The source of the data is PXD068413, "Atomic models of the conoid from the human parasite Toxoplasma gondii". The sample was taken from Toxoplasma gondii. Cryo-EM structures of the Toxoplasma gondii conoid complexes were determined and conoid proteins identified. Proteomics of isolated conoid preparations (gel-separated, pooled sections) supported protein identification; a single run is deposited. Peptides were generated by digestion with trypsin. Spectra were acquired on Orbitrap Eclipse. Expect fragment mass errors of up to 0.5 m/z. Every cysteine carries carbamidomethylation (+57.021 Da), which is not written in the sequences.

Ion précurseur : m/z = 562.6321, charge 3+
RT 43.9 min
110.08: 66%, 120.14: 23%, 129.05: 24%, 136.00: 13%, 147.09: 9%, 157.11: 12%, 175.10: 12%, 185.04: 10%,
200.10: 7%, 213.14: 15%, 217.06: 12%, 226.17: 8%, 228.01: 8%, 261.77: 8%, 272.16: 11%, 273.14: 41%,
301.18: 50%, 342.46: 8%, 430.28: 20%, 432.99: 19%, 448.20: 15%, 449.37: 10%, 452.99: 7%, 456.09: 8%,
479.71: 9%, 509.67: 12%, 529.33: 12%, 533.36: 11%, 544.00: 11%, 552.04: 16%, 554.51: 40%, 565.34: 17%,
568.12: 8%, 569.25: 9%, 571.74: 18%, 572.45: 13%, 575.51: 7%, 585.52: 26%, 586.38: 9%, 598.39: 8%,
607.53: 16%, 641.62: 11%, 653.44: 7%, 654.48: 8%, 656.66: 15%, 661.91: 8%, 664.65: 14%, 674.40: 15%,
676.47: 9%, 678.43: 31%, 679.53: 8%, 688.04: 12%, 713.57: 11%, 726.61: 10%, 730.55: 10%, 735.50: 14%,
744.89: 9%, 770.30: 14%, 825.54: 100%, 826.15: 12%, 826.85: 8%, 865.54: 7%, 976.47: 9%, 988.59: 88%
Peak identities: 175.10 (y1), 585.52 (y5), 713.57 (y6), 571.74 (y11^2+), 607.53 (y12^2+), 301.18 (b6^2+), 157.11 (y1-18), 598.39 (y12-18^2+), 226.17 (b2-18), 456.09 (b4-17), 656.66 (b13^2+ or y13-17^2+), 586.38 (y5 iso1)
Rank 1: ENNDAGSTALKPLSLR [90%]
Molecular formula: C70H120N22O26
Taxon: Toxoplasma gondii
Observed mass: 1684.874 Da